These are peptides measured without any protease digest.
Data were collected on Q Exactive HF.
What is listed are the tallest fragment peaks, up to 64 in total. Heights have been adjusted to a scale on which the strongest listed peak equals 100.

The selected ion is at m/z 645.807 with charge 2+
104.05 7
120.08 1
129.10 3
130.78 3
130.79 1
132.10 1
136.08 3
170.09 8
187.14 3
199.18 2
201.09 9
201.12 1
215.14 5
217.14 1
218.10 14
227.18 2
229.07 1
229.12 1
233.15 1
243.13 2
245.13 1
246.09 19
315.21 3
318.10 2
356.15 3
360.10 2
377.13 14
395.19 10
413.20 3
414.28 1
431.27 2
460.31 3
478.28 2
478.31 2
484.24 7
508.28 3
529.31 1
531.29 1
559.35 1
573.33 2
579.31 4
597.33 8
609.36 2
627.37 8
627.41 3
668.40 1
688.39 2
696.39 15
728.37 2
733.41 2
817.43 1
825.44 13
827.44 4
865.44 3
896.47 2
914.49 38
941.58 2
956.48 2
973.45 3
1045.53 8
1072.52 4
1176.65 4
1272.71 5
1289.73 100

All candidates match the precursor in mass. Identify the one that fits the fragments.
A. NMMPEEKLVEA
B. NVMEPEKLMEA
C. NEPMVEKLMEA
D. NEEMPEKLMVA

Candidate A: NMMPEEKLVEA. Matched fragment ions of the b and y series: 9 for A, 1 for B, 1 for C and 0 for D.

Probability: 99%
Fragment matches: 559.35 -> y5; 688.39 -> y6; 817.43 -> y7; 914.49 -> y8; 1045.53 -> y9; 246.09 -> b2; 377.13 -> b3; 973.45 -> b8; 1072.52 -> b9; 201.09 -> y2-H2O; 896.47 -> y8-H2O; 229.07 -> b2-NH3; 360.10 -> b3-NH3; 218.10 -> a2; 356.15 -> int(PEE); 484.24 -> int(PEEK); 597.33 -> int(PEEKL); 696.39 -> int(PEEKLV); 104.05 -> M immonium